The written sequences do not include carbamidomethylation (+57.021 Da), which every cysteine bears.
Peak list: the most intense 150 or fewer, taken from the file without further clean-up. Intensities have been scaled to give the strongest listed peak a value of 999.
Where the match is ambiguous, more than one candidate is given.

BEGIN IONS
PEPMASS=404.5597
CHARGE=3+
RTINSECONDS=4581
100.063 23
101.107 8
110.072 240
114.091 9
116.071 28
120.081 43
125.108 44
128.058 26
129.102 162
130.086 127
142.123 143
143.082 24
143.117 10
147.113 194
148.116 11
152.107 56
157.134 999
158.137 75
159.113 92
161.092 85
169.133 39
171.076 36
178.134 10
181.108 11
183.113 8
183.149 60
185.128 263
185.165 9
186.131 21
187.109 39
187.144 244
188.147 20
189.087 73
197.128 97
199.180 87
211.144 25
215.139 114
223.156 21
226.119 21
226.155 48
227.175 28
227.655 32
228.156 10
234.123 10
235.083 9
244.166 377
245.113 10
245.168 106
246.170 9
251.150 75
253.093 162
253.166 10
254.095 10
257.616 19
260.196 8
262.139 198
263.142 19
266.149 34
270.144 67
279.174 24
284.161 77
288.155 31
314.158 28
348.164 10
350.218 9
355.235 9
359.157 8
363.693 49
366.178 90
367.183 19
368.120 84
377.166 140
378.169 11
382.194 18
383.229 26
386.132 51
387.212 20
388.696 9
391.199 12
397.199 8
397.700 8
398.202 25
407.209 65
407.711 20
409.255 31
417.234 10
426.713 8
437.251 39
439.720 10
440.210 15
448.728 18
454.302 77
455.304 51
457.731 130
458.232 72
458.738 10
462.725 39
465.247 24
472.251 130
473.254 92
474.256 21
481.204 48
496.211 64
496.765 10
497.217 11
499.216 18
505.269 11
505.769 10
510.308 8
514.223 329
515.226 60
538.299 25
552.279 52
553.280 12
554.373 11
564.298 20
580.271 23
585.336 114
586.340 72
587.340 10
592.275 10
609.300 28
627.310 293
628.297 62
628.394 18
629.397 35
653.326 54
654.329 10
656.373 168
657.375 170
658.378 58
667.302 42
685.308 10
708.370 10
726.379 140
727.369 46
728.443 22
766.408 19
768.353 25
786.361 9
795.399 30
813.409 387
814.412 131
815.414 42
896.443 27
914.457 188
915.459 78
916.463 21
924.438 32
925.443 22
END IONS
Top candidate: ALLTSVLHDDK
Est. probability: 99%
Also possible: none
Modified residues: none | Molecular formula: C53H90N14O18 | Explained intensity: 65% | Bond coverage: 9 of 10 | Species: Homo sapiens | Observed mass: 1210.657 Da | Stretches of unproven order: A1-L2
Peaks accounted for: immonium K = 101.107 | immonium H = 110.072 | y1-H2O = 129.102 | y1-NH3 = 130.086 | y1 = 147.113 | y1 iso1 = 148.116 | a2 = 157.134 | a2 iso1 = 158.137 | SV-CO internal = 159.113 | b2 = 185.128 | b2 iso1 = 186.131 | SV internal = 187.109 | LT-CO internal = 187.144 | LT-CO internal iso1 = 188.147 | y3 2+ = 189.087 | LT-H2O internal = 197.128 | LL-CO internal = 199.180 | LT internal = 215.139 | LH-CO internal = 223.156 | LL internal = 227.175 | y2-NH3 = 245.113 | LH internal = 251.150 | HD internal = 253.093 | HD internal iso1 = 254.095 | y4 2+ = 257.616 | y2 = 262.139 | y2 iso1 = 263.142 | TSV-H2O internal = 270.144 | TSV internal = 288.155 | y5 2+ = 314.158 | VLH internal = 350.218 | y3-H2O = 359.157 | y6 2+ = 363.693 | LHD internal = 366.178 | LHD internal iso1 = 367.183 | HDD internal = 368.120 | y3 = 377.166 | y3 iso1 = 378.169 | y7-H2O 2+ = 398.202 | y7 2+ = 407.209 | y7 2+ iso1 = 407.711 | SVLH internal = 437.251 | y8-H2O 2+ = 448.728 | y8 2+ = 457.731 | y8 2+ iso1 = 458.232 | VLHD internal = 465.247 | LHDD internal = 481.204 | y4-H2O = 496.211 | y4-H2O iso1 = 497.217 | y9-H2O 2+ = 505.269 | y9-H2O 2+ iso1 = 505.769 | y4 = 514.223 | y4 iso1 = 515.226 | y5-H2O = 609.300 | y5 = 627.310 | y6-H2O = 708.370 | y6 = 726.379 | y7-H2O = 795.399 | y7 = 813.409 | y7 iso1 = 814.412 | y7 iso2 = 815.414 | y8-H2O = 896.443 | y8 = 914.457 | y8 iso1 = 915.459 | y8 iso2 = 916.463

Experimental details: The analysed material came from Homo sapiens. Conditions of this sample: method: Q Exactive, LC-MS/MS. Precursors were fragmented using HCD.